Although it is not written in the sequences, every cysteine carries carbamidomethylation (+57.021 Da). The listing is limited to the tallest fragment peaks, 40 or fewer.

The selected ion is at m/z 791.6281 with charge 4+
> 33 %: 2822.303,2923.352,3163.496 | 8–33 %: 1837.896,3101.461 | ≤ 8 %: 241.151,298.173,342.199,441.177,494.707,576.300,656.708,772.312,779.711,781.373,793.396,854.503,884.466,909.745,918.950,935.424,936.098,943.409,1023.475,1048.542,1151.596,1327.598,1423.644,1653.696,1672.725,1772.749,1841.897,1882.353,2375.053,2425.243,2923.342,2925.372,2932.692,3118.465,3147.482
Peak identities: 1151.596 y10, 576.300 y10++, 918.950 y15++, 2822.303 y25, 2923.342 y26, 241.151 b2, 342.199 b3, 1327.598 b13, 1423.644 b25-NH3++, 3163.496 precursor
Plausible peptides:
1. [Delta:H(2)C(2)]-TLTPGGHAEHDGQPYCHKPCYGILFGPK (30%)
2. something else (70%)
Observed mass: 3162.483 Da

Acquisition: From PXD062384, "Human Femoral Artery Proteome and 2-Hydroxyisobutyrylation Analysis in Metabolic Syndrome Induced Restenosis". The material is from Homo sapiens. The peptides result from digestion with trypsin. The experiment used timsTOF Pro as its mass spectrometer. Fragment m/z values are singly charged equivalents where a charge could be assigned, and as recorded otherwise.